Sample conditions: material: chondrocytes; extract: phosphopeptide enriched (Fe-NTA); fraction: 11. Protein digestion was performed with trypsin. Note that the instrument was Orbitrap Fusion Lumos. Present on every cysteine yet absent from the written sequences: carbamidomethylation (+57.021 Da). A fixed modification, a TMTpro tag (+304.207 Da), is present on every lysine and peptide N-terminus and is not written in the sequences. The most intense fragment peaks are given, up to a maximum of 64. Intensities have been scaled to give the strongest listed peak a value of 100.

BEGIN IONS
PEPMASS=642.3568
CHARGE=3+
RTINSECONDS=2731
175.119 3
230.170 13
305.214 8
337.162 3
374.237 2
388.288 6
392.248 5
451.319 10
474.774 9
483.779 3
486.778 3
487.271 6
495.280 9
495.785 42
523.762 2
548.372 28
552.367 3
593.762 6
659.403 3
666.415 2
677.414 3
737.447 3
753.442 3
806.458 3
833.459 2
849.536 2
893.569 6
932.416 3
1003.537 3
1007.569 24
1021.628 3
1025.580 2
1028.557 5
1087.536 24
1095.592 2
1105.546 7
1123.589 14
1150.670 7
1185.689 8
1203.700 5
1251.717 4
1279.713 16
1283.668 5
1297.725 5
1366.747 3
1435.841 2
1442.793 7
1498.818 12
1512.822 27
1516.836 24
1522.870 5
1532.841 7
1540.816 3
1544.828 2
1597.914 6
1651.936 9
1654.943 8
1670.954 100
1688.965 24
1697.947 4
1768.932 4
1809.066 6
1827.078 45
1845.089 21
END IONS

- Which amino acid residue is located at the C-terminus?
  Lysine, i.e. K.

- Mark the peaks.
  m/z 451.319: y1
m/z 548.372: y2
m/z 677.414: y3
m/z 806.458: y4
m/z 392.248: b1
m/z 659.403: y3-H2O
m/z 1003.537: y6-H3PO4
m/z 1435.841: y7-H3PO4
m/z 893.569: b3-H3PO4
m/z 487.271: b3-H2O++
m/z 1021.628: b4-H3PO4
m/z 1150.670: b5-H3PO4
m/z 1279.713: b6-H3PO4
m/z 305.214: tag ion

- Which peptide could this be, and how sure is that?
  #1 SKS[+79.9663]QEEPK (prob. 95%)